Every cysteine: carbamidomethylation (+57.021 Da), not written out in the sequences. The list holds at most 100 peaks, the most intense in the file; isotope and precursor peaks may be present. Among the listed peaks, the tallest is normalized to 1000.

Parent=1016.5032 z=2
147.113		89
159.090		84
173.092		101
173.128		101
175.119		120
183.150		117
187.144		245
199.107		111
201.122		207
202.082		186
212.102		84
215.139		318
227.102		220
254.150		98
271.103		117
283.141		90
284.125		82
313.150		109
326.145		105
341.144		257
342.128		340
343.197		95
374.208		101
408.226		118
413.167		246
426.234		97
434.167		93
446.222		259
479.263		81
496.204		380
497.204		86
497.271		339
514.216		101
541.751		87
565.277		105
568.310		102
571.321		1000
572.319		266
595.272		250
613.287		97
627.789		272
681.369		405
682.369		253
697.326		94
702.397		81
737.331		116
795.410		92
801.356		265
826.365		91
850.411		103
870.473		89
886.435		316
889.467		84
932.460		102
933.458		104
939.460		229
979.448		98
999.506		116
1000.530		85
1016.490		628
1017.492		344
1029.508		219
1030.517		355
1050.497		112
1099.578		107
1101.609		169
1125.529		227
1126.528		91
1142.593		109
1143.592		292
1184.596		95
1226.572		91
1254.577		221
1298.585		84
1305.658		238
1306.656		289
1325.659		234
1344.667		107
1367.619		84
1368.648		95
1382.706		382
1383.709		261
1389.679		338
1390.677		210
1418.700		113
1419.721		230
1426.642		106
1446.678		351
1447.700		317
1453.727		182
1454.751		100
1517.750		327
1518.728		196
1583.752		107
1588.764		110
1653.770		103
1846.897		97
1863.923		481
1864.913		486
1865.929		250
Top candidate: TLGTAAAGPELAELQEM(+15.99)WK
How sure: 98%
Also possible: none
Intensity explained: 18%
Bond coverage: 10 of 18
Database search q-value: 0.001
Protein match: Spectrin beta chain (Sptbn2, Q68FG2)
Species: Mus musculus
Order not fixed by the main ion series: T1-L2, G3-A5, P9-L11, Q15-W18
Ion assignments: y1 at 147.113, y5 at 737.331, y6 at 850.411, y7 at 979.448, y8 at 1050.497, y11 at 1389.679, y12 at 1446.678, y13 at 1517.750, y14 at 1588.764, b2 at 215.139, y9-CH4SO at 1099.578, y13-CH4SO at 1453.727, b3-H2O at 254.150, b5-H2O at 426.234, b6-H2O at 497.271, b7-H2O at 568.310, a2 at 187.144, immonium W at 159.090, y11+i at 1390.677
Probably mixed in: SLPAGDALYLSFNPPQPSR, charge 2, m/z 1015.52; its peaks: y1 at 175.119, b2 at 201.122, y6 at 681.369, y7 at 795.410, y9 at 1029.508, y10 at 1142.593, y11 at 1305.658

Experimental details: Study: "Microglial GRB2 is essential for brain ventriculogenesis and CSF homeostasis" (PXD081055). Taxonomy: Mus musculus. The sample: material: whole brain; genotype: wild type (Grb2 fl/fl control). Protein cleavage by trypsin. Acquisition details: instrument Q Exactive Plus, fragmentation HCD.